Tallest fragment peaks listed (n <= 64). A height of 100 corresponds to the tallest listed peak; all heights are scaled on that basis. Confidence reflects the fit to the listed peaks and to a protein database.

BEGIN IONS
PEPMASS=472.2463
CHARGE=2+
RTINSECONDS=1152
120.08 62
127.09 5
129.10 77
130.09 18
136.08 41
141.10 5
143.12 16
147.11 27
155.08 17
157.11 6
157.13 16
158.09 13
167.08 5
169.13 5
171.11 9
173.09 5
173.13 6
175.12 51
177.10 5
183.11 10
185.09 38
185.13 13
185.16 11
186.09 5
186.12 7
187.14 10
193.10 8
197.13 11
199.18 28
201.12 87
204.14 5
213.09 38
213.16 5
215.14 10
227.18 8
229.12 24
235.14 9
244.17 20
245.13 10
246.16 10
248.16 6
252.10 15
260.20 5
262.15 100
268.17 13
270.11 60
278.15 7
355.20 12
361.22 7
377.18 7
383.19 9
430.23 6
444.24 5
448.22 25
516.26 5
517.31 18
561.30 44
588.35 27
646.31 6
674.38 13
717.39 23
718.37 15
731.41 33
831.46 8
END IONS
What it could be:
#1 DPGLIADSR [99%]
Calculated mass: 942.4771 Da; Mass error: +1.0 ppm; Share of listed intensity explained: 40%; Cleavages seen: 7 of 8; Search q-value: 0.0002; Protein: Epoxide hydrolase 1 (EPHX1L, E1C7F4); Neutral mass: 942.478 Da; Order not fixed by the main ion series: D1-P2
Ions assigned: 157.11 -> y1-18, 158.09 -> y1-17, 175.12 -> y1, 185.09 -> a2, 213.09 -> b2, 245.13 -> y2-17, 252.10 -> b3-18, 262.15 -> y2, 268.17 -> internal-PGL, 270.11 -> b3, 355.20 -> a4, 377.18 -> y3, 383.19 -> b4, 448.22 -> y4, 561.30 -> y5, 674.38 -> y6, 731.41 -> y7

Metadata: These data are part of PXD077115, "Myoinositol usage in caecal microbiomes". Sample source (organism): Gallus gallus. The study asks how gut bacteria of laying hens use myo-inositol, using anaerobic enrichment cultures from ileal and caecal digesta of three hens grown in minimal medium without myo-inositol, with unlabelled myo-inositol or with 13C-labelled myo-inositol. Cultures were sampled over a 36 h time course for metaproteomics with protein stable-isotope probing and 13C-NMR metabolomics. Sample details: material: enrichment culture cell pellet from caecal digesta; treatment: 13C-labelled myo-inositol, 1 mM; dose: 1 mM; time: 8 hour incubation; medium: anaerobic minimal medium, 39 °C. The sample was digested using trypsin. MS/MS on Q Exactive HF, fragmentation by HCD.